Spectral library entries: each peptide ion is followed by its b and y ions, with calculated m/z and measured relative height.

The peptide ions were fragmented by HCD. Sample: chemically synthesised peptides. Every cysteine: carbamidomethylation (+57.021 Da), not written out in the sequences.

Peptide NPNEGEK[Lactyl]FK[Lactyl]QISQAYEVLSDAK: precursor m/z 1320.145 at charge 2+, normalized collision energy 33
<peaks>
1210.595(100) "y_11"
420.209(81) "y_4"
533.293(77) "y_5"
218.150(67) "y_2"
1211.574(66) "b_20++"
212.103(54) "b_2"
632.361(53) "y_6"
995.504(53) "y_9"
1451.738(49) "y_13"
924.467(47) "y_8"
455.188(39) "b_4"
1651.854(38) "y_14"
147.113(35) "y_1"
1323.679(33) "y_12"
1429.696(30) "b_11"
641.253(28) "b_6"
1798.922(24) "y_15"
333.177(24) "y_3"
761.404(22) "y_7"
988.437(21) "b_8"
326.146(18) "b_3"
841.369(17) "b_7"
1188.553(16) "b_9"
</peaks>

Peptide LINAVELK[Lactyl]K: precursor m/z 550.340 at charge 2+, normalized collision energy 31
<peaks>
873.504(100) "y_7"
227.175(40) "b_2"
347.229(29) "y_2"
688.424(28) "y_5"
589.356(27) "y_4"
460.313(21) "y_3"
759.461(21) "y_6"
341.218(18) "b_3"
147.113(16) "y_1"
986.588(8) "y_8"
412.255(8) "b_4"
493.798(3) "y_8++"
295.181(2) "y_4++"
380.234(1) "y_6++"
344.716(1) "y_5++"
511.324(1) "b_5"
753.451(1) "b_7"
</peaks>

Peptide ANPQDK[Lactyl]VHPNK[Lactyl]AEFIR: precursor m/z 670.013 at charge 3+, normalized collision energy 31
<peaks>
911.976(100) "y_14++"
1046.563(60) "y_8"
799.420(58) "y_12++"
523.785(52) "y_8++"
186.087(47) "b_2"
863.450(41) "y_13++"
592.315(31) "y_9++"
1183.622(30) "y_9"
175.119(21) "y_1"
435.271(10) "y_3"
726.342(9) "b_6"
741.907(9) "y_11++"
835.467(7) "y_6"
564.314(7) "y_4"
1282.690(5) "y_10"
288.203(4) "y_2"
641.849(3) "y_10++"
283.140(3) "b_3"
949.510(3) "y_7"
687.344(2) "b_11++"
1597.833(1) "y_12"
418.237(1) "y_6++"
475.259(1) "y_7++"
218.139(1) "y_3++"
825.410(1) "b_7"
</peaks>

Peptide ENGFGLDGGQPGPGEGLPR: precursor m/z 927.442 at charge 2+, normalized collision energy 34
<peaks>
879.468(100) "y_9"
1121.570(27) "y_12"
175.119(25) "y_1"
1236.597(25) "y_13"
272.172(23) "y_2"
725.394(16) "y_7"
442.277(14) "y_4"
1406.702(14) "y_15"
782.416(9) "y_8"
1064.548(8) "y_11"
301.114(6) "b_3"
244.093(4) "b_2"
</peaks>

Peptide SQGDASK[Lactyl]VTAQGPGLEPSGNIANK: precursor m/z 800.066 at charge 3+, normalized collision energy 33
<peaks>
929.469(100) "y_9"
1356.639(72) "b_14"
400.717(67) "y_8++"
1253.648(65) "y_13"
147.113(63) "y_1"
1196.627(60) "y_12"
703.373(55) "y_7"
332.193(48) "y_3"
598.817(45) "y_12++"
845.400(45) "b_8"
216.098(44) "b_2"
616.341(38) "y_6"
261.156(35) "y_2"
746.332(28) "b_7"
1099.574(25) "y_11"
1042.553(23) "y_10"
445.277(22) "y_4"
459.183(21) "b_5"
678.823(20) "b_14++"
1202.565(20) "b_12"
627.328(20) "y_13++"
946.448(18) "b_9"
1017.485(18) "b_10"
388.146(18) "b_4"
1145.543(17) "b_11"
799.886(13) "b_16++"
546.215(10) "b_6"
559.320(9) "y_5"
573.275(9) "b_11++"
273.119(7) "b_3"
</peaks>

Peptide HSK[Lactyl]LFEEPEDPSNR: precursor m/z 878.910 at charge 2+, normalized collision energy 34
<peaks>
473.247(100) "y_4"
175.119(80) "y_1"
814.369(24) "y_7"
225.098(23) "b_2"
1219.523(12) "y_10"
538.298(11) "b_4"
1332.607(10) "y_11"
425.214(10) "b_3"
1284.574(8) "b_10"
943.412(5) "y_8"
</peaks>

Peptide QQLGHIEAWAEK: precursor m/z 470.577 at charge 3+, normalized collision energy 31
<peaks>
147.113(100) "y_1"
733.352(35) "y_6"
846.436(32) "y_7"
604.309(30) "y_5"
520.762(28) "y_9++"
347.193(21) "y_3"
276.155(18) "y_2"
533.272(13) "y_4"
492.251(10) "y_8++"
577.304(6) "y_10++"
267.140(5) "y_4++"
370.208(4) "b_3"
564.289(4) "b_5"
282.648(4) "b_5++"
439.230(3) "b_8++"
</peaks>

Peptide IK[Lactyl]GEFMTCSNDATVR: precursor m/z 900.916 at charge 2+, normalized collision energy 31
<peaks>
175.119(100) "y_1"
314.207(47) "b_2"
500.271(23) "b_4"
371.229(20) "b_3"
446.272(20) "y_4"
762.374(13) "y_7"
1487.625(12) "y_13"
561.299(11) "y_5"
879.428(8) "b_7"
375.235(5) "y_3"
675.342(5) "y_6"
647.340(4) "b_5"
778.380(3) "b_6"
274.187(3) "y_2"
1039.459(2) "b_8"
440.218(1) "b_7++"
1527.645(1) "b_13"
1023.452(1) "y_9"
813.861(1) "b_14++"
</peaks>

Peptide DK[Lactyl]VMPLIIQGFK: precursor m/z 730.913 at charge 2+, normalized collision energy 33
<peaks>
316.150(100) "b_2"
915.566(61) "y_8"
415.219(50) "b_3"
1046.607(27) "y_9"
1145.675(19) "y_10"
592.345(17) "y_5"
479.261(14) "y_4"
147.113(10) "y_1"
351.203(8) "y_3"
705.429(7) "y_6"
818.513(3) "y_7"
458.287(3) "y_8++"
294.181(2) "y_2"
546.259(1) "b_4"
756.396(1) "b_6"
</peaks>

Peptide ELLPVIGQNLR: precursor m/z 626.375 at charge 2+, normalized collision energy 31
<peaks>
896.531(100) "y_8"
243.134(79) "b_2"
700.410(51) "y_6"
448.769(42) "y_8++"
587.326(38) "y_5"
175.119(22) "y_1"
799.478(11) "y_7"
505.311(7) "y_9++"
1009.615(6) "y_9"
356.218(6) "b_3"
530.305(4) "y_4"
288.203(3) "y_2"
453.271(2) "b_4"
402.246(1) "y_3"
552.339(1) "b_5"
350.709(1) "y_6++"
</peaks>

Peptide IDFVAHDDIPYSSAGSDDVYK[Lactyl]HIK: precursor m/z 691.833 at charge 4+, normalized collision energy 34
<peaks>
913.405(100) "b_8"
1026.489(61) "b_9"
760.435(49) "y_5"
1233.611(42) "y_10"
229.118(32) "b_2"
397.256(32) "y_3"
376.187(32) "b_3"
147.113(28) "y_1"
597.372(26) "y_4"
859.504(21) "y_6"
260.197(21) "y_2"
739.860(21) "y_13++"
798.378(19) "b_7"
974.531(19) "y_7"
869.918(17) "y_15++"
1089.557(16) "y_8"
652.828(16) "y_11++"
740.347(15) "y_19+++"
617.309(14) "y_10++"
696.344(13) "y_12++"
1176.589(12) "y_9"
1478.712(12) "y_13"
1304.648(11) "y_11"
588.798(9) "y_9++"
821.391(8) "y_14++"
580.281(8) "y_15+++"
1391.680(7) "y_12"
457.206(6) "b_8++"
683.351(6) "b_6"
545.282(5) "y_8++"
475.255(5) "b_4"
730.838(4) "b_13++"
546.292(3) "b_5"
380.721(3) "y_5++"
656.318(3) "y_17+++"
</peaks>

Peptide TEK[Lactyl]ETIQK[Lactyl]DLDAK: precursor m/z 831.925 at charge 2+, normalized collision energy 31
<peaks>
147.113(100) "y_1"
231.098(56) "b_2"
218.150(54) "y_2"
902.447(40) "b_7"
431.214(38) "b_3"
446.261(34) "y_4"
889.463(34) "y_7"
561.288(33) "y_5"
333.177(32) "y_3"
761.404(27) "y_6"
560.256(23) "b_4"
1217.590(15) "b_9"
1232.637(11) "y_10"
1103.594(10) "y_9"
661.304(9) "b_5"
609.298(7) "b_9++"
1002.547(6) "y_8"
781.401(3) "y_12++"
665.840(3) "b_10++"
381.206(1) "y_6++"
</peaks>

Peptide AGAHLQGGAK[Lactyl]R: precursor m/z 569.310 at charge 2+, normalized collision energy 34
<peaks>
688.374(100) "y_6"
801.458(94) "y_7"
175.119(66) "y_1"
560.315(58) "y_5"
469.762(43) "y_8++"
938.517(19) "y_8"
503.294(8) "y_4"
129.066(6) "b_2"
375.235(5) "y_2"
200.103(3) "b_3"
505.281(3) "y_9++"
</peaks>